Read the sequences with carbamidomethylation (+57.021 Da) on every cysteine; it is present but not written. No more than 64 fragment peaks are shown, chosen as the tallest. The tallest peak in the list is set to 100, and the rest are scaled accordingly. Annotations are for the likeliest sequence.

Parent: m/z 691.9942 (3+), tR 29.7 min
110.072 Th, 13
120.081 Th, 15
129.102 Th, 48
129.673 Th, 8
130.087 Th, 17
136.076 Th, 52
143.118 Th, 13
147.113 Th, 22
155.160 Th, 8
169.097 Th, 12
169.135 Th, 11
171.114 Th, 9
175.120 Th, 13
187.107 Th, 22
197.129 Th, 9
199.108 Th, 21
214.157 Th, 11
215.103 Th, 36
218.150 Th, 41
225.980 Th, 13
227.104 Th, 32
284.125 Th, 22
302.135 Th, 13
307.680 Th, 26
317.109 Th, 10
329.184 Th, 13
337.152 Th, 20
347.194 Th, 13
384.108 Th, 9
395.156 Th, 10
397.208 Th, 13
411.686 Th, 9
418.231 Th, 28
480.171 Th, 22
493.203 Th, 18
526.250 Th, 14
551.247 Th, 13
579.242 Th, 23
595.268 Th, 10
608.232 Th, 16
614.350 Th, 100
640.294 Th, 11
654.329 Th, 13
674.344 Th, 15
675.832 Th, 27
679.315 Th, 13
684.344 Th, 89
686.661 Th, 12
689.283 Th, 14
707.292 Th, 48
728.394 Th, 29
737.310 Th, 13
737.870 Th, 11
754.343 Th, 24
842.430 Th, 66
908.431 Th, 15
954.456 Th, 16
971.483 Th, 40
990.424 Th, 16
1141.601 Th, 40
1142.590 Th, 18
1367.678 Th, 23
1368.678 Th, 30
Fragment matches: 147.113 -> y1 +K, 218.150 -> y2 +A, 347.194 -> y3 +E, 418.231 -> y4 +A, 614.350 -> y6 +PV, 307.680 -> y6++, 728.394 -> y7 +N, 842.430 -> y8 +N, 971.483 -> y9 +E, 1141.601 -> y11 +GL, 1367.678 -> y13 +PE, 684.344 -> y13++, 215.103 -> b2 +VD, 302.135 -> b3 +S, 579.242 -> b6 +GGY, 707.292 -> b7 +Q, 990.424 -> b10 +PEG, 129.102 -> y1-H2O, 130.087 -> y1-NH3, 329.184 -> y3-H2O, 954.456 -> y9-NH3, 675.832 -> y13-NH3++, 284.125 -> b3-H2O, 689.283 -> b7-H2O, 187.107 -> a2, 551.247 -> a6, 143.118 -> internal GL-CO, 169.135 -> internal PV-CO, 171.114 -> internal GL, 197.129 -> internal PV, 199.108 -> internal PE-CO, 227.104 -> internal PE, 317.109 -> internal DSGG, 397.208 -> internal PEGL, 526.250 -> internal PEGLE, 640.294 -> internal PEGLEN, 136.076 -> Imm-Y, 1368.678 -> y13 M+1
Interpretation: VDSGGYQPEGLENNPVAEAK (99%)
Modified residues: none
Error: -2.1 ppm
Intensity explained: 76%
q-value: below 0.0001

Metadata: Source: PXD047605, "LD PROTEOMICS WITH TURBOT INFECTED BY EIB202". The sample was obtained from Scophthalmus maximus. The sample: material: liver lipid droplets; time: 48 hours post-injection; treatment: PBS injection (control). The proteins were cleaved with trypsin. The peptide ions were fragmented by HCD; the mass spectrometer was Q Exactive HF.